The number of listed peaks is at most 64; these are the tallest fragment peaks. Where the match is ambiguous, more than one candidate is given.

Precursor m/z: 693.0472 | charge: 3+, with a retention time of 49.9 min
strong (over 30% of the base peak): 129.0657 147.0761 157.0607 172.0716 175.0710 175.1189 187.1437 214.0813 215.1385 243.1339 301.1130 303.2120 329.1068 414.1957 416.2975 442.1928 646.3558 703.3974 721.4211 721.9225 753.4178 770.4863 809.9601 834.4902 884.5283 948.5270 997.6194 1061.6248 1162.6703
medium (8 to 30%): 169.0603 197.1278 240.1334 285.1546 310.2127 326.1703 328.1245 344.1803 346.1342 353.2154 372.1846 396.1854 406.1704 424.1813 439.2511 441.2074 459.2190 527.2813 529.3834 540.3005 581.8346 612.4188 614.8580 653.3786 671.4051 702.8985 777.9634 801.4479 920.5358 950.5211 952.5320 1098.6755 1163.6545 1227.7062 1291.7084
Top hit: SSGNLLTIETLNGTM(ox)ILKR
ID confidence: 0.99
Molecular formula: C88H157N25O30S | Share of listed intensity explained: 77% | Taxon: Homo sapiens | Residues the ladder does not order: G3-N4, G13-M15
Fragment assignments: 147.0761: a2, 157.0607: b2-H2O, 172.0716: int GN, 175.0710: b2, 175.1189: y1, 187.1437: int LT-CO, 197.1278: int LT-H2O, 214.0813: b3-H2O, 215.1385: int LT, 243.1339: int IE, 285.1546: int GNL, 303.2120: y2, 326.1703: int TIE-H2O, 328.1245: b4-H2O, 329.1068: b4-NH3, 344.1803: int TIE, 346.1342: b4, 372.1846: int SGNL, 416.2975: y3, 441.2074: b5-H2O, 442.1928: b5-NH3, 459.2190: b5, 529.3834: y4, 581.8346: y10^2, 612.4188: y5-CH4SO, 646.3558: y11^2, 702.8985: y12^2, 703.3974: y12^2 13C, 721.4211: y13-CH4SO^2, 721.9225: y13-CH4SO^2 13C, 753.4178: y13^2, 770.4863: y7-CH4SO, 777.9634: y14-CH4SO^2, 801.4479: y14-NH3^2, 809.9601: y14^2, 834.4902: y7, 884.5283: y8-CH4SO, 948.5270: y8, 997.6194: y9-CH4SO, 1061.6248: y9, 1162.6703: y10, 1227.7062: y11-CH4SO, 1291.7084: y11

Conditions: Derived from Homo sapiens. Digestion was done with trypsin. The method of fragmentation was HCD.